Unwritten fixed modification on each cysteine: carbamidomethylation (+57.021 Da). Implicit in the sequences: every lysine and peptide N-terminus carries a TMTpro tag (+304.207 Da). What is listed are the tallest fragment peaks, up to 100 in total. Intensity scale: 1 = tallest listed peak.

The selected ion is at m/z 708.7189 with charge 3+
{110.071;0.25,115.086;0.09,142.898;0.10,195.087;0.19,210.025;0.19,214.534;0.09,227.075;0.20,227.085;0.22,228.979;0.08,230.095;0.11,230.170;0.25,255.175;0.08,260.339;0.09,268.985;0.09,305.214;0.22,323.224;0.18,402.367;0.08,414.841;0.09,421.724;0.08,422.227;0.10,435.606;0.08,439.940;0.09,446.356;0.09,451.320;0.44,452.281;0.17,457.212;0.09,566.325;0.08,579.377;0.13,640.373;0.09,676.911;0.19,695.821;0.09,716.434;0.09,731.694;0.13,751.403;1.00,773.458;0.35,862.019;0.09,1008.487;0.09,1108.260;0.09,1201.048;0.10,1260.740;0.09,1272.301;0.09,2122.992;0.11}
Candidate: FNGQPCMVIGHQK
Match probability: 99%
Molecular formula: C81[13C]14H152N22[15N]4O24S2 | Calculated mass: 2123.1265 Da | Error: +3.9 ppm | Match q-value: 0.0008 | Measured neutral mass: 2123.135 Da | Order not shown by the fragments: G3-Q4, P5-C6, M7-I9
Peak labels:
751.40 → b4
451.32 → y1
773.46 → y4
110.07 → H immonium
305.21 → tag ion
452.28 → b1
579.38 → y2
1008.49 → b6
716.43 → y3
566.33 → b2

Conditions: Proteolysis was carried out with trypsin. Measured on Orbitrap Exploris 480. The software merged each recognised isotope cluster into one peak at charge 1.